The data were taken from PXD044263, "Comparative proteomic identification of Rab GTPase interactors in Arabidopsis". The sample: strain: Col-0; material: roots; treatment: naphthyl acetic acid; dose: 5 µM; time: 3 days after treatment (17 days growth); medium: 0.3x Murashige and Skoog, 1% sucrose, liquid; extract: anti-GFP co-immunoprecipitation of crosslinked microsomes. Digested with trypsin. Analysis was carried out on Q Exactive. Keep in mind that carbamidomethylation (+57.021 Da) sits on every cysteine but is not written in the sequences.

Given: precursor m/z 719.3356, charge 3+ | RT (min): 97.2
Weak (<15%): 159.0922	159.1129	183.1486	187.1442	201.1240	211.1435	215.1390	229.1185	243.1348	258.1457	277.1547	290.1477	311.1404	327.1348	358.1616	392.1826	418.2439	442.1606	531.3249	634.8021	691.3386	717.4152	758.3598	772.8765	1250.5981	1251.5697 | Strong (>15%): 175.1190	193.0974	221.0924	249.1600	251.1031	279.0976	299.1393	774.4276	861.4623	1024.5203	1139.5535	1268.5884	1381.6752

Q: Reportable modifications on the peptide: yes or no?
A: None.

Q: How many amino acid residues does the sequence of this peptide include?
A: 17 residues in total.

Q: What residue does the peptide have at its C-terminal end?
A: Arginine [R].

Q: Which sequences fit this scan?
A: GYLDYYLEDYSGWLKDR - confident, 99%

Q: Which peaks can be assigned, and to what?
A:
* 159.0922 = Imm-W
* 175.1190 = y1+
* 193.0974 = a2+
* 201.1240 = LD-CO internal
* 215.1390 = LE-CO internal
* 221.0924 = b2+
* 229.1185 = LD internal
* 243.1348 = LE internal
* 249.1600 = YL-CO internal
* 251.1031 = YS internal
* 277.1547 = YL internal
* 279.0976 = DY internal
* 290.1477 = y2+
* 299.1393 = YY-CO internal
* 327.1348 = YY internal
* 358.1616 = LED internal
* 392.1826 = YLD internal
* 418.2439 = y3+
* 442.1606 = DYY internal
* 531.3249 = y4+
* 634.8021 = y10++
* 691.3386 = y11++
* 717.4152 = y5+
* 772.8765 = y12++
* 774.4276 = y6+
* 861.4623 = y7+
* 1024.5203 = y8+
* 1139.5535 = y9+
* 1250.5981 = y10-H2O+
* 1251.5697 = y10-NH3+
* 1268.5884 = y10+
* 1381.6752 = y11+